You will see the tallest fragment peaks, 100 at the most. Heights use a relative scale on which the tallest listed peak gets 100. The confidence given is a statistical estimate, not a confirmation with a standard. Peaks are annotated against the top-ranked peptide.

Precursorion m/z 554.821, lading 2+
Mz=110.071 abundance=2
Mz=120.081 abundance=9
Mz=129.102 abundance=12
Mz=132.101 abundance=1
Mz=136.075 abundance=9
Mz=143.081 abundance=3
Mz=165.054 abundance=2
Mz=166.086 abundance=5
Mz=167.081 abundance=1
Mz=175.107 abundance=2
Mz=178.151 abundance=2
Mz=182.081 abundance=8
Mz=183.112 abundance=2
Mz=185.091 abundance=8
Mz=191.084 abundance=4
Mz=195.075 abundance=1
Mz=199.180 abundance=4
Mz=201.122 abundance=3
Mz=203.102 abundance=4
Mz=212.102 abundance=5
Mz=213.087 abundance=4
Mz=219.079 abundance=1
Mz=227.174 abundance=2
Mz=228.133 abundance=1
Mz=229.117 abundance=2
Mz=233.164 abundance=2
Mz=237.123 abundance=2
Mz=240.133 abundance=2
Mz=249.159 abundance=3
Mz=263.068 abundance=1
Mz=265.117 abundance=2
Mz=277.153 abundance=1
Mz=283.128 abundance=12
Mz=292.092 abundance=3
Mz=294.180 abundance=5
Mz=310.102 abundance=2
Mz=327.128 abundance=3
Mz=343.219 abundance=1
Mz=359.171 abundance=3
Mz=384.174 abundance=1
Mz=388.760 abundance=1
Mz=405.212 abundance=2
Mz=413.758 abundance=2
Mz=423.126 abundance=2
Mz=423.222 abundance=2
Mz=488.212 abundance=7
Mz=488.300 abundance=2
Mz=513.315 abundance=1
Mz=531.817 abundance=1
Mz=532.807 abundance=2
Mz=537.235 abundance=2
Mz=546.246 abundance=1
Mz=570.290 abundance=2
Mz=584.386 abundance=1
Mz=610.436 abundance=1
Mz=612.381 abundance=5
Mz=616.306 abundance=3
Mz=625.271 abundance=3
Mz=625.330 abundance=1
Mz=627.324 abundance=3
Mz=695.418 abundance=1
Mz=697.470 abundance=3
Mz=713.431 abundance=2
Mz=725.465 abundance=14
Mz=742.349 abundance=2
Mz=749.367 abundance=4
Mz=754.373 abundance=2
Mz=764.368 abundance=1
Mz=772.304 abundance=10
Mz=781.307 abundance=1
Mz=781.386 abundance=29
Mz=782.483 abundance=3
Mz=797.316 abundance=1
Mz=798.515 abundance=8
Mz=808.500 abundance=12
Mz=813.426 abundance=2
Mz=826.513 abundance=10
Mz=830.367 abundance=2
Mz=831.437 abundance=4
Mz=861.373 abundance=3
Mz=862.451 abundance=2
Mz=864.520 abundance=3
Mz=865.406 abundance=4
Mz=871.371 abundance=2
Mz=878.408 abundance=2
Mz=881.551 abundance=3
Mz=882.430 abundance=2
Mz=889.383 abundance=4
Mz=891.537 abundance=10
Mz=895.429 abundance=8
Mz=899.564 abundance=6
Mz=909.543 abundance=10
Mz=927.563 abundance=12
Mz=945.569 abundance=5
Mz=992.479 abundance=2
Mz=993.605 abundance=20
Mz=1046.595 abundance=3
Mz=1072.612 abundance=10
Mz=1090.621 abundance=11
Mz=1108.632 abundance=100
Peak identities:
* 136.08 = Y immonium
* 182.08 = y1
* 201.12 = a2
* 229.12 = b2
* 265.12 = y2-H2O
* 283.13 = y2
* 384.17 = y3
* 413.76 = b7 2+
* 488.30 = y8-H2O 2+
* 513.32 = b4
* 584.39 = a5
* 612.38 = b5
* 697.47 = a6
* 725.47 = b6
* 798.52 = a7
* 808.50 = b7-H2O
* 826.51 = b7
* 899.56 = a8
* 909.54 = b8-H2O
* 927.56 = b8
* 993.61 = y8
* 1108.63 = precursor
Top candidate: DLRKVLTTY (almost certain)
Mods: none
Monoisotopic mass: 1107.6288 Da
Intensity explained: 47%
Protein: Pecanex-like protein 1 (PCNX1, Q96RV3)
Protein positions: 1691-1699
Order not fixed by the main ion series: R3-K4
Likely also present: DPNPNFEKF (2+, m/z 554.26): y1 166.09, b2 213.09, y2 294.18, b3 327.13, y3 423.22, y4 570.29, y6 781.39, y7 895.43, y8 992.48

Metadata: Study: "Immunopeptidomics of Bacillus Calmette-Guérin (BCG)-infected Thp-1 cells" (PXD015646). The sample: organism: Homo sapiens infected with Mycobacterium bovis BCG; strain: THP-1; material: macrophage-like cells (PMA-differentiated); treatment: infection with BCG-GFP; extract: HLA class I-bound peptides (W6/32 immunoprecipitation); fraction: pooled odd HPLC fractions. The spectra come from peptides that were not subjected to protease digestion. Spectra were acquired on Orbitrap Fusion Lumos.